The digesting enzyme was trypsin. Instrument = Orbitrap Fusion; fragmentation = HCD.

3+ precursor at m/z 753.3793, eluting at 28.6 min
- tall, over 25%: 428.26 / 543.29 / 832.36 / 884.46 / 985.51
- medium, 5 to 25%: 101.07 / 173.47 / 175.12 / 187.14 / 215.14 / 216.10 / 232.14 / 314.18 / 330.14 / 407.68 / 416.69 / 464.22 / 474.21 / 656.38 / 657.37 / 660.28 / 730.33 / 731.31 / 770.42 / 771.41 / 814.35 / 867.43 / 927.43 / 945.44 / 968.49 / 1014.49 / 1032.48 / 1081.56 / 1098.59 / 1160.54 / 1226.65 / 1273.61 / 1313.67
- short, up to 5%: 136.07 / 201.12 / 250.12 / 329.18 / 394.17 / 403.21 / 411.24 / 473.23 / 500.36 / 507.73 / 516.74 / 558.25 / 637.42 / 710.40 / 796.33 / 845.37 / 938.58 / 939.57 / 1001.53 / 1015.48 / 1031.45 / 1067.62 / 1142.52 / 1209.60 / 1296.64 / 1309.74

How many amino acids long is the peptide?
Peptide length = 20 residues.

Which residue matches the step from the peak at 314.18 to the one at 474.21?
The match is cysteine (C) with carbamidomethylation: gap 160.03, residue mass 160.03.

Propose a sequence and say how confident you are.
K(+114.04)AC(+57.02)ADATLSQITNNIDPVGR
Estimated confidence: 99%

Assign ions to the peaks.
ion	m/z
imm Q	101.07
y1+	175.12
internal TL-CO	187.14
internal LS	201.12
internal TL	215.14
internal SQ	216.10
y2+	232.14
b2+	314.18
internal LSQ	329.18
internal TNN	330.14
b7-H2O++	407.68
y4-NH3+	411.24
b7++	416.69
y4+	428.26
b8-H2O++	464.22
b8++	473.23
b3+	474.21
b9-H2O++	507.73
b9++	516.74
y5+	543.29
y6+	656.38
b5+	660.28
b6+	731.31
y7+	770.42
b7-H2O+	814.35
b7+	832.36
y8-NH3+	867.43
y8+	884.46
b8-H2O+	927.43
b8+	945.44
y9-NH3+	968.49
y9+	985.51
b9+	1032.48
y10-NH3+	1081.56
y10+	1098.59
b10-H2O+	1142.52
b10+	1160.54
y11+	1226.65
b11+	1273.61
y12-NH3+	1296.64
y12+	1313.67